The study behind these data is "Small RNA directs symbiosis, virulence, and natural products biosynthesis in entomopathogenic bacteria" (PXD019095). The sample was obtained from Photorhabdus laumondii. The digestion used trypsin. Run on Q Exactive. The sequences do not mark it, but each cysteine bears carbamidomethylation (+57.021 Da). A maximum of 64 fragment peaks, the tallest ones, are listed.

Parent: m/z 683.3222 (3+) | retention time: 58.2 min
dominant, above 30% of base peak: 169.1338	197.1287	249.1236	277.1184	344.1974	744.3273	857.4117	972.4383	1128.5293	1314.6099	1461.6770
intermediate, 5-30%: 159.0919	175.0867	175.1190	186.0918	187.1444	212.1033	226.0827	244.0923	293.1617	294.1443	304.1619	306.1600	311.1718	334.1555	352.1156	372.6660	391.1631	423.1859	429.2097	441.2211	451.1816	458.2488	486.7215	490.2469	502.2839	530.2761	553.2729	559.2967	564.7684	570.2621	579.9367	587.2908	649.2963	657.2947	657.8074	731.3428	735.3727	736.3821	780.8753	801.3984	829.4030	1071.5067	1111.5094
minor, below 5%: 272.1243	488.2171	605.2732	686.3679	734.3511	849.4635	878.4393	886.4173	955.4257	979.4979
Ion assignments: 175.1190 = y1 +R; 304.1619 = y2 +E; 441.2211 = y3 +H; 570.2621 = y4 +E; 657.2947 = y5 +S; 744.3273 = y6 +S; 372.6660 = y6^2; 857.4117 = y7 +L; 429.2097 = y7^2; 972.4383 = y8 +D; 486.7215 = y8^2; 1071.5067 = y9 +V; 1128.5293 = y10 +G; 564.7684 = y10^2; 1314.6099 = y11 +W; 657.8074 = y11^2; 1461.6770 = y12 +F; 731.3428 = y12^2; 780.8753 = y13^2 +V; 829.4030 = y14^2 +P; 553.2729 = y14^3; 886.4173 = y15^2 +N; 277.1184 = b2 +FE; 391.1631 = b3 +N; 488.2171 = b4 +P; 734.3511 = b6 +VF; 1111.5094 = y10-17; 649.2963 = y11-17^2; 249.1236 = a2; 169.1338 = int PV-28; 197.1287 = int PV; 212.1033 = int NP; 226.0827 = int EN-18; 244.0923 = int EN; 272.1243 = int GVD; 306.1600 = int FW-28; 311.1718 = int NPV; 334.1555 = int FW; 344.1974 = int PVF; 490.2469 = int VFWG; 530.2761 = int PVFW; 587.2908 = int PVFWG; 686.3679 = int PVFWGV; 159.0919 = W immonium
Rank 1: FENPVFWGVDLSSEHER
Reliability: 0.99
Modifications: none; Elemental formula: C93H130N24O29; Precursor mass error: +0.6 ppm; Intensity explained: 89%; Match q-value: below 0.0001; Protein match: Asparagine--tRNA ligase (asnS, Q7N622); Residues: 327-343; Neutral mass: 2046.945 Da; Residues the ladder does not order: F1-E2